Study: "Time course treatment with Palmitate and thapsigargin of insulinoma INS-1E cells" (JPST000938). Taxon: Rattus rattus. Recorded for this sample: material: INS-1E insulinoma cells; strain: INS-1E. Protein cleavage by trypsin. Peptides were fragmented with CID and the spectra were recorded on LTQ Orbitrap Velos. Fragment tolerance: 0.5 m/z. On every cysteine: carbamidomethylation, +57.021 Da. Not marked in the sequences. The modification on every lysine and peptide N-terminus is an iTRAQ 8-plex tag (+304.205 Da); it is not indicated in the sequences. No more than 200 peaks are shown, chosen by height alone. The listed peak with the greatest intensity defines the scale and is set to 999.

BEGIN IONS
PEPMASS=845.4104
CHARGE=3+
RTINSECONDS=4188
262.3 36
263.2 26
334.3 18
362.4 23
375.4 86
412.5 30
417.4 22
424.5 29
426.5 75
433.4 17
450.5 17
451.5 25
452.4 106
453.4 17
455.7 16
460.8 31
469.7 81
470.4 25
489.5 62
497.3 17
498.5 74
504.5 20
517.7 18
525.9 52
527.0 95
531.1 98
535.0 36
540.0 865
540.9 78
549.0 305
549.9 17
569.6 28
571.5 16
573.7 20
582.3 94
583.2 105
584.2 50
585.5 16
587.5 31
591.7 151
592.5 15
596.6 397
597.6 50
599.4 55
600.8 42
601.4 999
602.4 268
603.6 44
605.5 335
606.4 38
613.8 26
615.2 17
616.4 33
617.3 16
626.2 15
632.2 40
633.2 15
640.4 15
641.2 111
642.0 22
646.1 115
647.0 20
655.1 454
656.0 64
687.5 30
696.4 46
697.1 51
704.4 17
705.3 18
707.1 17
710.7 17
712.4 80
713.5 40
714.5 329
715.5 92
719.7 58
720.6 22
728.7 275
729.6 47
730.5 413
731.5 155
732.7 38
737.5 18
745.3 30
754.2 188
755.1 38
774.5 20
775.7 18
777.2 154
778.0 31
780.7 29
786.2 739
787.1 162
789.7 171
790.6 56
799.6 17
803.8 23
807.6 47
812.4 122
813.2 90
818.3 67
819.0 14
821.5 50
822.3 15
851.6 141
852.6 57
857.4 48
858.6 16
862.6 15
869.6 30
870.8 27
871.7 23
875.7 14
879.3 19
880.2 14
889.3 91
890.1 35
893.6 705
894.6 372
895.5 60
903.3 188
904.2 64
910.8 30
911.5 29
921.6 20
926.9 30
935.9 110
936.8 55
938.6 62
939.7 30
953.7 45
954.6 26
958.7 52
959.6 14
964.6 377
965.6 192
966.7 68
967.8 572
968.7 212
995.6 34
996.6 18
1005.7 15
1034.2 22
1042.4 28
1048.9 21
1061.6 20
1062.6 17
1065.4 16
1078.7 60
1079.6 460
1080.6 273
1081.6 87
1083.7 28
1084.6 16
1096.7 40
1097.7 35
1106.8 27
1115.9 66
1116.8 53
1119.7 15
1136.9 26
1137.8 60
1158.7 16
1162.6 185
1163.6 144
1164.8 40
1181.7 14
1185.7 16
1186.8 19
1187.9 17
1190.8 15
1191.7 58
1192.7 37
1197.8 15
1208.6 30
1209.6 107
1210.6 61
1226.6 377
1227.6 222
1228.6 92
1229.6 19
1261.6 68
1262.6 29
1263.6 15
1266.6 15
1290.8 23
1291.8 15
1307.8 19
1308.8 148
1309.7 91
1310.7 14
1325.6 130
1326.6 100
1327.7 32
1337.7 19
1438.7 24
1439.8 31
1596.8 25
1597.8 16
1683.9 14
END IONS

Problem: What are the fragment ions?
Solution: 262.3 [y2+ +SR], 375.4 [y3+ +I], 504.5 [y4+ +E], 601.4 [y5+ +P], 730.5 [y6+ +E], 893.6 [y7+ +Y], 964.6 [y8+ +A], 1079.6 [y9+ +D], 1226.6 [y10+ +M(+15.99)], 1325.6 [y11+ +V], 1596.8 [y14+ +GTL], 452.4 [b1+ +F], 599.4 [b2+ +F], 714.5 [b3+ +D], 851.6 [b4+ +H], 938.6 [b5+ +S], 469.7 [b5++], 995.6 [b6+ +G], 1096.7 [b7+ +T], 549.0 [b7++], 605.5 [b8++ +L], 1308.8 [b9+ +V], 655.1 [b9++], 728.7 [b10++ +M(+15.99)], 786.2 [b11++ +D], 821.5 [b12++ +A], 903.3 [b13++ +Y], 967.8 [b14++ +E], 696.4 [b3-H2O+], 1191.7 [b8-H2O+], 1290.8 [b9-H2O+], 777.2 [b11-H2O++], 812.4 [b12-H2O++], 646.1 [b9-H2O++ or y17+++], 1209.6 [b8+ or y10-NH3+], 453.4 [b1+ isotope], 602.4 [y5+ isotope], 715.5 [b3+ isotope], 731.5 [y6+ isotope], 852.6 [b4+ isotope], 894.6 [y7+ isotope], 939.7 [b5+ isotope], 965.6 [y8+ isotope], 996.6 [b6+ isotope], 1097.7 [b7+ isotope], 1192.7 [b8-H2O+ isotope], 1227.6 [y10+ isotope], 1291.8 [b9-H2O+ isotope], 1309.7 [b9+ isotope], 1326.6 [y11+ isotope], 1597.8 [y14+ isotope]

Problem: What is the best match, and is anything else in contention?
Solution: FFDHSGTLVM(+15.99)DAYEPEISR
Reliability: very strong

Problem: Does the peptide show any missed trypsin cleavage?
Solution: Count: 0.

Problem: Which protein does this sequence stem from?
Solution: Signal peptidase complex subunit 2 (Spcs2, D3ZD11, Rattus norvegicus), residues 196 to 214.

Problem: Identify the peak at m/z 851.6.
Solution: The ion b4+ accounts for m/z 851.6: the first 4 residues (FFDH), charge 1+.